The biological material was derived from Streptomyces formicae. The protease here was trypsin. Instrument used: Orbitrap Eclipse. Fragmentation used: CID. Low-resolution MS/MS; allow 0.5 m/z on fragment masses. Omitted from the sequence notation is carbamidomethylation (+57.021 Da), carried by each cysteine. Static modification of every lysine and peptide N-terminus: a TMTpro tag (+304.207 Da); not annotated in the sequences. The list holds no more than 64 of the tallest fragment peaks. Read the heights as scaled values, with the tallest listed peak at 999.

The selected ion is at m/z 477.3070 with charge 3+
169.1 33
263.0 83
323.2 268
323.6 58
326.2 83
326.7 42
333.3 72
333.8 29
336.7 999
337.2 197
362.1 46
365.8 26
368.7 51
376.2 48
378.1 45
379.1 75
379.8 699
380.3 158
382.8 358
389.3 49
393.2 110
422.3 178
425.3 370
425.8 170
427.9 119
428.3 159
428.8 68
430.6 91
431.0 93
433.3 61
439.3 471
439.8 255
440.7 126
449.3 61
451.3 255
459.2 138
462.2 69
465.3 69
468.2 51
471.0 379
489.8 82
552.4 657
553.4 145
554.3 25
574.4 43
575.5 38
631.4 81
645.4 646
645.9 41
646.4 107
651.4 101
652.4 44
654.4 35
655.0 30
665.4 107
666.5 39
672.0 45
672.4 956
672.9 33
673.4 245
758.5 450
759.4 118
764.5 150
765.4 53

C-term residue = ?
Arginine, R.

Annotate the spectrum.
y3 +TLR 389.3, y6 +PVS 672.4, y6^2 336.7, y7^2 +L 393.2, b1 +G 362.1, b3 +VL 574.4, b4 +A 645.4, b5 +L 758.5, b5^2 379.8, b6^2 +P 428.3, y4-NH3 459.2, a2 433.3, b5 M+1 759.4

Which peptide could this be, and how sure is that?
GVLALPVSTLR [very strong, 99%]

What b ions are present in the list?
b1, b3, b4, b5 and b6.